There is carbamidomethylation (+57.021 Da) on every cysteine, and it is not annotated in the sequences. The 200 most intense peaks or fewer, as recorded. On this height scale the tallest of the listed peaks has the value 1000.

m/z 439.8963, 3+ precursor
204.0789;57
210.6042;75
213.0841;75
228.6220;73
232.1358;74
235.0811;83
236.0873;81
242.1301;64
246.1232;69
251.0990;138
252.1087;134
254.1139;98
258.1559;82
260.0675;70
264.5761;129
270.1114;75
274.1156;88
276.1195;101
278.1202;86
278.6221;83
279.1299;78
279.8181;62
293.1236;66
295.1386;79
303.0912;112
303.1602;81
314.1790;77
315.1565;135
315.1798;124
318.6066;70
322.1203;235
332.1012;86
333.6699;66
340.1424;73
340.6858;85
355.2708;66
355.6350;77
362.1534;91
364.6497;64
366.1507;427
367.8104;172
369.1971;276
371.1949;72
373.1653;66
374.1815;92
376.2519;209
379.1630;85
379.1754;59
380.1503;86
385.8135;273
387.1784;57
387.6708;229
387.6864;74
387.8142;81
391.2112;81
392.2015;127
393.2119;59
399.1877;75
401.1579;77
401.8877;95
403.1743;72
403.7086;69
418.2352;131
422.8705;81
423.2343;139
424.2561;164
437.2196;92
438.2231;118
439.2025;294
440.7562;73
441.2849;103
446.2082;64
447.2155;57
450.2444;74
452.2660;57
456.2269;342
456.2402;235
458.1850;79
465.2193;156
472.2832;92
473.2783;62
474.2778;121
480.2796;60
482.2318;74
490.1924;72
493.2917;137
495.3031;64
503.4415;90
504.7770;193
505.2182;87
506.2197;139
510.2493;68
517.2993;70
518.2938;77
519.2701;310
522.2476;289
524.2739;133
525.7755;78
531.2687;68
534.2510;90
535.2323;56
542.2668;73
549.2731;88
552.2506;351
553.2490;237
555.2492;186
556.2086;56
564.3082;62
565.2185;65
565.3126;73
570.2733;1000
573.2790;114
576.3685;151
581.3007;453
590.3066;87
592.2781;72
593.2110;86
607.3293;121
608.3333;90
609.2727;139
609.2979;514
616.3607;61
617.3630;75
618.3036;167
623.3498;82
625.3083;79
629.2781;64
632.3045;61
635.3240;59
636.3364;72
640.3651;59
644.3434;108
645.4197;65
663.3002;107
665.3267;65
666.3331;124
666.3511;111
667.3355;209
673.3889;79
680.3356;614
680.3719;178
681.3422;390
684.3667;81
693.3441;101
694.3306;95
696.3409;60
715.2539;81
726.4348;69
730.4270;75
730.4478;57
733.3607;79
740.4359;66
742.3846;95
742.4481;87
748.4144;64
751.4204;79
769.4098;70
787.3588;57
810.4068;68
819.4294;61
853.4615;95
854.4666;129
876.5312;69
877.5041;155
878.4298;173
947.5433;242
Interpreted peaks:
369.20: y3 +HGR
456.23: y4 +S
228.62: y4(2+)
570.27: y5 +N
853.46: y8 +GLL
252.11: b2 +NH
366.15: b3 +N
465.22: b4 +V
635.32: b6 +GL
748.41: b7 +L
438.22: y4-18
666.33: y6-17
333.67: y6-17(2+)
235.08: b2-17
505.22: b5-17
618.30: b6-17
607.33: a6
608.33: a6 isotope
Assignment: NHNVGLLNSHGR
Match probability: 99%
Mass error: -2.1 ppm
Matched intensity: 17%
Cleavages seen: 7 of 11
Source protein: Uronate isomerase (uxaC, B8H5V4)
Position in protein: 313-324
Taxon: Caulobacter vibrioides
Stretches of unproven order: N1-H2, G5-L6, H10-R12

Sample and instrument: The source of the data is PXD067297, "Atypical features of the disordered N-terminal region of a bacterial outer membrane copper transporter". Organism: Caulobacter vibrioides NA1000. Conditions of this sample: strain: NA1000; medium: PYE. Protease: trypsin. Instrument of acquisition: timsTOF Pro.